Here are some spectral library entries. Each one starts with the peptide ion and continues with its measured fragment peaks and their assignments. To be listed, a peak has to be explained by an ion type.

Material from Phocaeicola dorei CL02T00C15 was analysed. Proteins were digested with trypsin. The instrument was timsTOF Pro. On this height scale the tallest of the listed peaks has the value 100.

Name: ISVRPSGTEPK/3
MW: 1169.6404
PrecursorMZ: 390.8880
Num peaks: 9
244.164 24 y2+
343.211 9 SVR internal
355.201 9 y3-H2O+
472.203 5 PSGTE internal
485.768 25 y9++
520.279 10 y10-H2O++
529.287 100 y10++
531.276 5 y5+
715.363 11 y7+
Match probability: 99%

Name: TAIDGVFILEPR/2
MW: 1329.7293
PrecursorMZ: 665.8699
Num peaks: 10
272.169 33 y2+
401.203 21 b4+
458.225 12 b5+
514.299 31 y4+
529.301 20 a6+
539.285 12 b6-H2O+
557.293 9 b6+
627.381 41 y5+
774.450 100 y6+
930.538 23 b9+
Match probability: 99%

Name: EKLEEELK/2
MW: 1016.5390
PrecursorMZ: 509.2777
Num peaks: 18
240.134 8 b2-H2O+
260.194 8 y2+
353.222 7 b3-H2O+
371.225 6 b3+
388.137 5 EEE internal
389.237 4 y3+
444.756 18 y7++
482.258 7 b4-H2O+
500.272 100 b4+
501.217 9 LEEE internal
518.281 13 y4+
611.309 8 b5-H2O+
629.315 8 b5+
647.322 45 y5+
740.346 6 b6-H2O+
742.394 4 y6-H2O+
758.354 5 b6+
760.408 66 y6+
Match probability: 99%